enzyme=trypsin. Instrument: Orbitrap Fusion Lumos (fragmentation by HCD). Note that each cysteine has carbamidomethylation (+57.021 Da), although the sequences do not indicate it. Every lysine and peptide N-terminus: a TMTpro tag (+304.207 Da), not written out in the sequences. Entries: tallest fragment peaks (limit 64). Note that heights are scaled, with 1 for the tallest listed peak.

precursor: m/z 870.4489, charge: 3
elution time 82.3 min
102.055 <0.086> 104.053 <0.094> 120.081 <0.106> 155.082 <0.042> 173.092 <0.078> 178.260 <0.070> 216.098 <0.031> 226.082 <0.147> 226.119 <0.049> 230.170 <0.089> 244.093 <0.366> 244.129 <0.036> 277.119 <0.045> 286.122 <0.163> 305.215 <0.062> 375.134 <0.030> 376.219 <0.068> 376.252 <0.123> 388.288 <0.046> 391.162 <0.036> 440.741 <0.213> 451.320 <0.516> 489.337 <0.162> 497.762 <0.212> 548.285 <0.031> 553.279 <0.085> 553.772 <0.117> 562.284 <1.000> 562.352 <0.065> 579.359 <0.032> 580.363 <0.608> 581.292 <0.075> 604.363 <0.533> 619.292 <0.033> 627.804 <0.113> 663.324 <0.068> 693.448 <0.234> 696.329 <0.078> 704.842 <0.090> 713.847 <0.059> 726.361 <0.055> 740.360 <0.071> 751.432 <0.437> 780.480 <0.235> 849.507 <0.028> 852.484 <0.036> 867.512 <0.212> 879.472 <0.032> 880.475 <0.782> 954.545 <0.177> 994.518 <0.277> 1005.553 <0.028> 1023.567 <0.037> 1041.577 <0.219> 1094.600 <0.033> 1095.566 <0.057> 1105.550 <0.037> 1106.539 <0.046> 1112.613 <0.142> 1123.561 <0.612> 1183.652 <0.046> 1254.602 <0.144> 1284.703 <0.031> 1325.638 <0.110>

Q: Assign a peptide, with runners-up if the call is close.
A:
#1 ALDFENEMATAASSSSLEK [99%]

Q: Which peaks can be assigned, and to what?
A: 102.055 E immonium; 104.053 M immonium; 120.081 F immonium; 155.082 AT-H2O internal; 173.092 AT internal; 216.098 EN-CO internal; 226.082 EN-H2O internal; 226.119 ATA-H2O internal; 244.093 EN internal; 244.129 ATA internal; 277.119 FE internal; 305.215 cleaved tag; 375.134 NEM internal; 376.252 b1; 391.162 FEN internal; 451.320 y1; 489.337 b2; 562.352 y2-H2O; 580.363 y2; 604.363 b3; 693.448 y3; 751.432 b4; 780.480 y4; 849.507 y5-H2O; 852.484 a5; 867.512 y5; 880.475 b5; 954.545 y6; 994.518 b6; 1023.567 y7-H2O; 1041.577 y7; 1094.600 y8-H2O; 1095.566 a7; 1105.550 b7-H2O; 1106.539 b7-NH3; 1112.613 y8; 1123.561 b7; 1183.652 y9; 1254.602 b8; 1284.703 y10; 1325.638 b9

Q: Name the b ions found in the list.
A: b1, b2, b3, b4, b5, b6, b7, b8 and b9.

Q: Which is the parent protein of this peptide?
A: Actin, alpha skeletal muscle (Acta1, P68134), residues 222 to 240; number of other genes with the same peptide: 4.